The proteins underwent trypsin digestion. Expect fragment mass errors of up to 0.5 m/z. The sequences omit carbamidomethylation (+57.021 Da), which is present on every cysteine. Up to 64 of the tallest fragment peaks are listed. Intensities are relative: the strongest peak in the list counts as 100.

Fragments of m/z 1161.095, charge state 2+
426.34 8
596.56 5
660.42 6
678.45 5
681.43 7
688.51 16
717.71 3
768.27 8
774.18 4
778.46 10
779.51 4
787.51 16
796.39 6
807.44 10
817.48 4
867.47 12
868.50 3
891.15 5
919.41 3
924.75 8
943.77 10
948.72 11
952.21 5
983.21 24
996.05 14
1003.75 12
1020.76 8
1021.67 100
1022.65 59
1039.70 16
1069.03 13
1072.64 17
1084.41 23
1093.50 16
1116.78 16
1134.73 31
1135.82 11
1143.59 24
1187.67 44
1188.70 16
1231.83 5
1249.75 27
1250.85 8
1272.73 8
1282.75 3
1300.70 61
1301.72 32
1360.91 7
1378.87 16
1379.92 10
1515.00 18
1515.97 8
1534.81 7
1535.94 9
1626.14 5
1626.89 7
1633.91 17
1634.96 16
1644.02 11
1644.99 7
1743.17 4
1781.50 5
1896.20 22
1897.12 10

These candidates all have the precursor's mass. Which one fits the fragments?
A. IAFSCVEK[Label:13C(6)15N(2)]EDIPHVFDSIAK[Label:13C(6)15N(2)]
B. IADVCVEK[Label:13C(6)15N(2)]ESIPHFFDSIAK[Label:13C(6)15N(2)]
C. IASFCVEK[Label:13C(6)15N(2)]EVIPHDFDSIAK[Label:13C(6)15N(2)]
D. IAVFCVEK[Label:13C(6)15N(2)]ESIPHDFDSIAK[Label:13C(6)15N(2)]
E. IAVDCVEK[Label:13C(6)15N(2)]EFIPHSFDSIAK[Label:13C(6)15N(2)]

A (IAFSCVEK[Label:13C(6)15N(2)]EDIPHVFDSIAK[Label:13C(6)15N(2)]).

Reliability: 0.99
Peak annotations: {"426.34": "y4", "660.42": "b6-18", "678.45": "b6", "688.51": "y6", "787.51": "y7", "807.44": "b7", "817.48": "b14(2+)", "891.15": "b15(2+)", "924.75": "y8", "948.72": "b16(2+)", "952.21": "y16(2+)", "1021.67": "y9", "1022.65": "y9 iso1", "1069.03": "y18(2+)", "1072.64": "b9", "1084.41": "b19(2+)", "1116.78": "y10-18", "1134.73": "y10", "1135.82": "y10 iso1", "1187.67": "b10", "1188.70": "b10 iso1", "1231.83": "y11-18", "1249.75": "y11", "1250.85": "y11 iso1", "1272.73": "a11", "1282.75": "b11-18", "1300.70": "b11", "1301.72": "b11 iso1", "1360.91": "y12-18", "1378.87": "y12", "1379.92": "y12 iso1", "1515.00": "y13", "1515.97": "y13 iso1", "1534.81": "b13", "1626.89": "y14-17", "1633.91": "b14", "1634.96": "b14 iso1", "1644.02": "y14", "1644.99": "y14 iso1", "1743.17": "y15"}